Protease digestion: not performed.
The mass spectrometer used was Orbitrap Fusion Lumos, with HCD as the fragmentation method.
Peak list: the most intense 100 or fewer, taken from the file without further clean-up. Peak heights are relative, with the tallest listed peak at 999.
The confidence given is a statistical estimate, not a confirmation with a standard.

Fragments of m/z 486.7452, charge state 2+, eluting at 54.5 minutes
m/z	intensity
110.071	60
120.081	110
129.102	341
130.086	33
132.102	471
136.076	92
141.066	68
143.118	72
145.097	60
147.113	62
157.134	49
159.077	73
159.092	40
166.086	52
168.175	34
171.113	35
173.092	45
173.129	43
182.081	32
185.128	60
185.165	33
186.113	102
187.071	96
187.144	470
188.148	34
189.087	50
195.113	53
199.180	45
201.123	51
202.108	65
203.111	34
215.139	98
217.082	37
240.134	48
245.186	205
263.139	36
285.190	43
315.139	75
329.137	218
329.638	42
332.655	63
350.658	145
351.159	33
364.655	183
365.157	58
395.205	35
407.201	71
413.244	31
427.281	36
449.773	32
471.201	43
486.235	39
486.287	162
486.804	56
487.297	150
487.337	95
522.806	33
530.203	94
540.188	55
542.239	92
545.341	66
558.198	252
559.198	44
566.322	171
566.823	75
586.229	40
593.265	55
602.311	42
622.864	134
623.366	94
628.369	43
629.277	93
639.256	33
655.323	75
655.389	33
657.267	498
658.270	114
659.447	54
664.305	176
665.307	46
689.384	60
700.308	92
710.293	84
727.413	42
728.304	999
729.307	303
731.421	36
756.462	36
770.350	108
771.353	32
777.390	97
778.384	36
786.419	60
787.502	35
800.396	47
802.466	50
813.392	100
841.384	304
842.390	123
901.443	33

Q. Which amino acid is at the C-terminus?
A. Leucine or isoleucine, L/I.

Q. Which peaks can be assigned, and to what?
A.
y1: 132.10
y2: 245.19
y7: 786.42
y8: 901.44
b2: 187.07
b5: 558.20
b6: 657.27
b6 2+: 329.14
b7: 728.30
b7 2+: 364.66
b8: 841.38
b5-H2O: 540.19
b6-CH4SO: 593.27
b6-H2O: 639.26
b7-CH4SO: 664.31
b7-H2O: 710.29
b8-CH4SO: 777.39
a2: 159.08
a5: 530.20
a7: 700.31
a8: 813.39
internal VA-CO: 143.12
internal AL-CO: 157.13
internal VA: 171.11
internal AL: 185.13
internal SHVA: 395.21
internal M[+15.9949]SHV: 471.20
immonium H: 110.07
b6 2+ 13C: 329.64
b7 2+ 13C: 365.16
b5 13C: 559.20
b6 13C: 658.27
b7-CH4SO 13C: 665.31
b7 13C: 729.31
b8 13C: 842.39

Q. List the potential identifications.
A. ADM[+15.9949]SHVALL - very strong, 99%

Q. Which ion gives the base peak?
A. Ion: b7. m/z: 728.304. Corresponds to the first 7 residues (ADMSHVA), charge 1+.

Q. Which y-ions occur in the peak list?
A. y1, y2, y7 and y8.

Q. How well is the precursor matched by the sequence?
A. Calculation gives m/z 486.7446, hence an error of +1.3 ppm.

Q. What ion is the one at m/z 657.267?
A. The peak at m/z 657.267 comes from b6, that is, the first 6 residues (ADMSHV), charge 1+.